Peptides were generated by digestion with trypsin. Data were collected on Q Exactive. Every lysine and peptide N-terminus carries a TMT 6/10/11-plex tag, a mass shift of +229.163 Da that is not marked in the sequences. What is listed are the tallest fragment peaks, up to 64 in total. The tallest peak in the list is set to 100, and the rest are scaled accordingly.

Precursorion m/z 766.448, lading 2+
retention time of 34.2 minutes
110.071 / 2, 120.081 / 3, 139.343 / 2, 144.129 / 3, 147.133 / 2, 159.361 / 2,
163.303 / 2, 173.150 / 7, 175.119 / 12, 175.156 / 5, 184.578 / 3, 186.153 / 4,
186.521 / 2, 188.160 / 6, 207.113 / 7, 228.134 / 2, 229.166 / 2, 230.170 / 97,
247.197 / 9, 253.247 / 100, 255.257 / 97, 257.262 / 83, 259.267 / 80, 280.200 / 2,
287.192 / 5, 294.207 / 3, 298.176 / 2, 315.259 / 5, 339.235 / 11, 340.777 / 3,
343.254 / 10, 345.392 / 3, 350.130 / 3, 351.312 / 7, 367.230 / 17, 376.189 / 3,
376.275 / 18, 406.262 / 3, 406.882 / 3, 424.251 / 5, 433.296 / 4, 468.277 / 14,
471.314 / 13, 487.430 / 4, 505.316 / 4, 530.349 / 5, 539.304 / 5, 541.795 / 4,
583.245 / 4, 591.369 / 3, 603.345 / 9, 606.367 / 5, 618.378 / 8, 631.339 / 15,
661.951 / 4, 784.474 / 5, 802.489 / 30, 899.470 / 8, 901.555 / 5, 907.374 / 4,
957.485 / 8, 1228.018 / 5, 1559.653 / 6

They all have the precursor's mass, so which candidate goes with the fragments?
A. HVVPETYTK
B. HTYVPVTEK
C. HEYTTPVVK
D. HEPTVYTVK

Best fit: B
Matched b and y fragment ions: 2 for A, 8 for B, 2 for C and 2 for D.

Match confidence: confident
Labelled peaks: 376.275 -> y1; 505.316 -> y2; 606.367 -> y3; 802.489 -> y5; 901.555 -> y6; 367.230 -> b1; 468.277 -> b2; 631.339 -> b3; 784.474 -> y5-H2O; 339.235 -> a1; 603.345 -> a3; 110.071 -> imm H; 230.170 -> whole tag